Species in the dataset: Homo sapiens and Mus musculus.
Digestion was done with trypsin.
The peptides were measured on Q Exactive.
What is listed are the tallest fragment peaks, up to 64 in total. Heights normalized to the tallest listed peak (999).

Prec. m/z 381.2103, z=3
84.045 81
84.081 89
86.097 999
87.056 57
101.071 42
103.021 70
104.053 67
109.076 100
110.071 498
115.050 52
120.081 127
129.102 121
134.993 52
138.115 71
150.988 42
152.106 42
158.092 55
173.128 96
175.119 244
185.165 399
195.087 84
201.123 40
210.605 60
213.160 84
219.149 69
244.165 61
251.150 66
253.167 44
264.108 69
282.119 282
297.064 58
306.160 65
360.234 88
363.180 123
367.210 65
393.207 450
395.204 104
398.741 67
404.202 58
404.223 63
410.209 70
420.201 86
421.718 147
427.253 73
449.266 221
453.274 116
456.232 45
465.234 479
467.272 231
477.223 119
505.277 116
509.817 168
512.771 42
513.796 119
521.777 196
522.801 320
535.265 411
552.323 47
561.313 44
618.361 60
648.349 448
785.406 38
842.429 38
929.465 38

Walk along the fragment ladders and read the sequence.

The 3+ precursor ion, m/z 381.2103, has neutral mass 1140.609 Da.

y ions read from the C-terminal end; the starting point is water plus a proton (19.018):
y1 175.119: +156.101 = R
y3 404.223: +229.104 = perhaps Q + T (order unknown)
y4 535.265: +131.042 = M
y5 648.349: +113.084 = L/I
y6 785.406: +137.057 = H
y7 842.429: +57.023 = G
y8 929.465: +87.036 = S
Gap between the last y ion and the whole peptide (MH+): 212.15 = perhaps L/I + V (order unknown)

Combined: [212.15 Da]SGHLM[229.104 Da]R. These steps give only the mass of each gap. L = Leu or Ile.

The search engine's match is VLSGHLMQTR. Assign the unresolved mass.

VL accounts for the 212.15 gap (calc. 212.152).
QT accounts for the 229.104 gap (calc. 229.106).
Calculated mass 1140.607 Da; observed 1140.609 Da.

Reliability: 99%
Interpreted peaks:
| m/z | ion |
|---|---|
| 175.119 | y1+ |
| 404.223 | y3+ |
| 535.265 | y4+ |
| 648.349 | y5+ |
| 785.406 | y6+ |
| 393.207 | y6++ |
| 842.429 | y7+ |
| 421.718 | y7++ |
| 929.465 | y8+ |
| 465.234 | y8++ |
| 521.777 | y9++ |
| 213.160 | b2+ |
| 158.092 | y1-NH3+ |
| 456.232 | y8-H2O++ |
| 512.771 | y9-H2O++ |
| 185.165 | a2+ |
| 173.128 | int. LS-CO |
| 195.087 | int. GH |
| 201.123 | int. LS |
| 251.150 | int. HL |
| 264.108 | int. SGH-H2O |
| 282.119 | int. SGH |
| 395.204 | int. LSGH |
| 84.045 | immonium Q-NH3 |
| 86.097 | immonium L/I |
| 101.071 | immonium Q |
| 104.053 | immonium M |
| 110.071 | immonium H |